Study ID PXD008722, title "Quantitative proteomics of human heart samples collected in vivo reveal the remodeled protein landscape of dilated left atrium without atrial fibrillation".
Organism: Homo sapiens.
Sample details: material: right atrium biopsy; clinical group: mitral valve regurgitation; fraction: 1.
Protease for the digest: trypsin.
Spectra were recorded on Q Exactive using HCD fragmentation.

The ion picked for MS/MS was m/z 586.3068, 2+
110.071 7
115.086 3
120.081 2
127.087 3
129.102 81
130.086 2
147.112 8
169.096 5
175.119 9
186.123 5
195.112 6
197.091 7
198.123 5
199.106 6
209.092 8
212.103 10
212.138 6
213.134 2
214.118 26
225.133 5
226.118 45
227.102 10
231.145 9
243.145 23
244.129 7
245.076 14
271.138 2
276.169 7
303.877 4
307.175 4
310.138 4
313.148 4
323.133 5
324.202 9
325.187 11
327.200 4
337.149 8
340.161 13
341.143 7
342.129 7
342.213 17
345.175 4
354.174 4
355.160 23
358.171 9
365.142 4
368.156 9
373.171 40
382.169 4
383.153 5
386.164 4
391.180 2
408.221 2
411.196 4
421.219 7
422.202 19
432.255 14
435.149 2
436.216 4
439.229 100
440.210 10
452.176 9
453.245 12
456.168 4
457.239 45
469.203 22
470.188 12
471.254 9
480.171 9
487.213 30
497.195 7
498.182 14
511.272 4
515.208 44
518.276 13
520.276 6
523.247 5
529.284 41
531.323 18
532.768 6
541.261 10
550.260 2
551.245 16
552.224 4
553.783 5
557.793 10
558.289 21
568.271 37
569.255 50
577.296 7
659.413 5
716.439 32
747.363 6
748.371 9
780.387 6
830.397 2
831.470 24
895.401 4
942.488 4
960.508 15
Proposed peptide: GGPEDGKVSGLR
Estimated probability: 99%
PTMs: none | Molecular formula: C48H82N16O18 | Bond coverage: 9 of 11 | Protein match: Striated muscle preferentially expressed protein kinase (SPEG, Q15772) | Position in protein: 2077-2088 | Protein's organism: Homo sapiens | Measured neutral mass: 1170.599 Da
Fragment assignments: y10 2+ = 529.28; y7 = 716.44; y8 = 831.47; y5 = 531.32; y9 = 960.51; y4 = 432.26; b3 = 212.10; y11 2+ = 557.79; y1 = 175.12; precursor-H2O 2+ = 577.30; b4 = 341.14; y10-H2O 2+ = 520.28; y6 = 659.41; b4-H2O = 323.13; y9-H2O = 942.49; b5 = 456.17; a4 = 313.15